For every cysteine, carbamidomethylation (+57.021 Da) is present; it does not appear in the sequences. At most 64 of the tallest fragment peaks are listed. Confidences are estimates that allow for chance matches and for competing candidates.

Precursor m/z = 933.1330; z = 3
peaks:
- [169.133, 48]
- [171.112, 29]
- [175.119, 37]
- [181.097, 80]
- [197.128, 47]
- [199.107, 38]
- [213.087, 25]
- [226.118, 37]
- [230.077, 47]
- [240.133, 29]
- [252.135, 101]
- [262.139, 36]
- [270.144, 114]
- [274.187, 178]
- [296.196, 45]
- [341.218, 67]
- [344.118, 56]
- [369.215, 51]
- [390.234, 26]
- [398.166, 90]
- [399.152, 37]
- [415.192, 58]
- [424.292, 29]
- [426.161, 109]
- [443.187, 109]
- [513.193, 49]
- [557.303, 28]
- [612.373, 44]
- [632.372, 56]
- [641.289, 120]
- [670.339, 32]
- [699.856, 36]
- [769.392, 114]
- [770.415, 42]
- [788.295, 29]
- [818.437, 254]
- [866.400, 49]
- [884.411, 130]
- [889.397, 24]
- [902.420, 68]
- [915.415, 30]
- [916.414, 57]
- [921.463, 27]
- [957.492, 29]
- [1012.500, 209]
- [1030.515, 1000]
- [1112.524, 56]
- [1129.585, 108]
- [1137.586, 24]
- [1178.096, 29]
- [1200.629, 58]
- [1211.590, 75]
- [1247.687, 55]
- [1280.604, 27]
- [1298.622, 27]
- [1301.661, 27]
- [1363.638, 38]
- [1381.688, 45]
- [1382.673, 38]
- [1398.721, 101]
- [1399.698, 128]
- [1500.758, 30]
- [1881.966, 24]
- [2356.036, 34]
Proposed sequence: GGDNVSEEKPVVSTPTAVPDGENKKDK - 0.99
PTMs: none; Elemental formula: C117H193N33O46; Mass error: -0.2 ppm; Matched intensity: 70%; Protein match: Thioredoxin-related transmembrane protein 2 (Tmx2, G3HRH4); Taxon: Cricetulus griseus; Residues the ladder does not order: G1-D3, S6-E8, K9-V11, P19-D20, G21-E22, N23-K24, D26-K27
Peak annotations: internal-PV-CO 169.133; internal-AV 171.112; internal-TP-H2O 181.097; internal-PV 197.128; internal-TP 199.107; internal-PD 213.087; b3 230.077; internal-PTA-H2O 252.135; y2 262.139; internal-PTA 270.144; internal-PVV 296.196; b4 344.118; internal-PTAV 369.215; y3 390.234; internal-PDGE 399.152; a5 415.192; internal-KPVV 424.292; b5-NH3 426.161; b5 443.187; b6-NH3 513.193; y5 632.372; internal-PDGENK 641.289; y13^2 699.856; b8 788.295; y7 818.437; y9-H2O 1012.500; y9 1030.515; b11 1112.524; y10 1129.585; y22^2 1178.096; y11 1200.629; b12 1211.590; b13-H2O 1280.604; b13 1298.622; y12 1301.661; y13-NH3 1381.688; y13 1398.721

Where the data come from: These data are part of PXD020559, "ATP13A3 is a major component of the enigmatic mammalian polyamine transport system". Biological source: Cricetulus griseus. Experimental condition: strain: CHO cells; material: cells; extract: membrane fraction. enzyme=trypsin. Note that the instrument was Q Exactive HF. Fragment peaks have been charge-reduced to 1+ wherever their charge could be determined.